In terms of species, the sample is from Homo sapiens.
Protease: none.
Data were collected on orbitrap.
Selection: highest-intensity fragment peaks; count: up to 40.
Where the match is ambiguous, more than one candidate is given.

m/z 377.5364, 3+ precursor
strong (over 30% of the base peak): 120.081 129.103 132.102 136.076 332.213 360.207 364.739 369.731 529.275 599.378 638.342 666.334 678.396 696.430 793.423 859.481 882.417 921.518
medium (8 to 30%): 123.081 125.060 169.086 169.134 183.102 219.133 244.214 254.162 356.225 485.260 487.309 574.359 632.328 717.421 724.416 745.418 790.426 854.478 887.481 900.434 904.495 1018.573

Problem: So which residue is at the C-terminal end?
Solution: Residue: leucine or isoleucine (L/I).

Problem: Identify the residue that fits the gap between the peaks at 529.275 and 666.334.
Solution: The distance between the peaks is 137.059, which fits the residue mass of histidine (H), 137.059.

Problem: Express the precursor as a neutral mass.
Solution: 1129.587 Da, the result of (m/z minus 1.00728) times 3.

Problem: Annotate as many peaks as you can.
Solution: 132.102 -> y1+ +L, 254.162 -> b2+ +RP, 529.275 -> b5+ +STS, 666.334 -> b6+ +H, 900.434 -> b8+ +FS, 882.417 -> b8-H2O+, 638.342 -> a6+, 120.081 -> Imm-F

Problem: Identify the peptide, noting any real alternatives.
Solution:
- RPSTSHFSVL (confidence 99%)